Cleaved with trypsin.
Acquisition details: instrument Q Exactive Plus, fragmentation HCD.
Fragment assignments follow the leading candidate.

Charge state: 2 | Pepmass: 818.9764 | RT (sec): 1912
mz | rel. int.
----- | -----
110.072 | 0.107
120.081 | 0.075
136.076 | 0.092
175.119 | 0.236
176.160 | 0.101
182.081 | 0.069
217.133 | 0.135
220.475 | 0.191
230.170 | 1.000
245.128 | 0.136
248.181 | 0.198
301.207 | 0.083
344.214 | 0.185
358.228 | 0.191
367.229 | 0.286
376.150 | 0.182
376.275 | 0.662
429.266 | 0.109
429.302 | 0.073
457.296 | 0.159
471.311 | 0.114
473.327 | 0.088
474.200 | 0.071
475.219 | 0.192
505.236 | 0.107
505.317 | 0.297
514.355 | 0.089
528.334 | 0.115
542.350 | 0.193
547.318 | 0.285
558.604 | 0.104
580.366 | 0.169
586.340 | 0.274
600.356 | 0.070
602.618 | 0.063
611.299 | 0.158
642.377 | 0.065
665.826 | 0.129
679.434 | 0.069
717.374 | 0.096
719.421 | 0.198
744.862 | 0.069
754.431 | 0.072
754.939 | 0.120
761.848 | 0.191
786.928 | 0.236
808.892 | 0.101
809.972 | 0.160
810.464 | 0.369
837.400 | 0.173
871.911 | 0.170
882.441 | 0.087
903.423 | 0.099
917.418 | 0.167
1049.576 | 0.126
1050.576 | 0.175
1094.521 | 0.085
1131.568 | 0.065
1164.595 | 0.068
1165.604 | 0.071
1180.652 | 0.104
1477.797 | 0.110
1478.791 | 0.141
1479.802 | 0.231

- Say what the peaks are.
  230.170,tag ion
376.275,y1
810.464,precursor-NH3++
344.214,b1
580.366,y3
809.972,precursor-H2O++
457.296,b2
528.334,b3
1180.652,y9
120.081,imm. F
429.302,a2
679.434,y4
642.377,b4

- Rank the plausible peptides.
  1. [TMT6plex]-NIANTNTVGFK[TMT6plex] | 0.99

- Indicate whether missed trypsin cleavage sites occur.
  There are none.

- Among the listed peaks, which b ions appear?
  b1, b2, b3 and b4.